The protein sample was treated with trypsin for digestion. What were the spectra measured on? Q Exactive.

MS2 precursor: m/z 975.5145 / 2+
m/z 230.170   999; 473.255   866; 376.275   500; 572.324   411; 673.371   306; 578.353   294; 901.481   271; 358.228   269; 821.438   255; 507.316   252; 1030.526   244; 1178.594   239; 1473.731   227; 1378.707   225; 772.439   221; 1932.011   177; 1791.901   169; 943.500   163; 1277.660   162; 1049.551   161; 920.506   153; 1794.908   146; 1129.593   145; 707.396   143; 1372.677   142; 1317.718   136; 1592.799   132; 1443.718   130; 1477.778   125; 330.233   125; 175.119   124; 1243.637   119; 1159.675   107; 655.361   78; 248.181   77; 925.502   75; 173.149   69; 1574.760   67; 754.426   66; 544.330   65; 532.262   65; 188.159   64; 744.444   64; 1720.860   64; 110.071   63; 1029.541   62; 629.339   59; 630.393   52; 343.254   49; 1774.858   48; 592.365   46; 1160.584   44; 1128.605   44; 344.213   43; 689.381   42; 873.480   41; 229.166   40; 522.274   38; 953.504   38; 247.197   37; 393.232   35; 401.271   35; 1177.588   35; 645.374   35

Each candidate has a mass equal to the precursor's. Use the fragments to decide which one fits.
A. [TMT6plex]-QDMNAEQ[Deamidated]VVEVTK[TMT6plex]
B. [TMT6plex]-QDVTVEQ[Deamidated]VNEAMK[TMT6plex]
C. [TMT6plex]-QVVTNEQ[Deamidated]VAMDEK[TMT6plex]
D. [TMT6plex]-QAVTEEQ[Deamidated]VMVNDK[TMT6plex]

B; [TMT6plex]-QDVTVEQ[Deamidated]VNEAMK[TMT6plex].

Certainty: confident
Interpreted peaks:
376.275 → y1
507.316 → y2
578.353 → y3
707.396 → y4
821.438 → y5
920.506 → y6
1049.551 → y7
1178.594 → y8
1277.660 → y9
1378.707 → y10
1477.778 → y11
1592.799 → y12
358.228 → b1
473.255 → b2
572.324 → b3
673.371 → b4
772.439 → b5
901.481 → b6
1030.526 → b7
1129.593 → b8
1243.637 → b9
1372.677 → b10
1443.718 → b11
1574.760 → b12
689.381 → y4-H2O
1160.584 → y8-H2O
655.361 → b4-H2O
754.426 → b5-H2O
330.233 → a1
544.330 → a3
645.374 → a4
744.444 → a5
230.170 → intact tag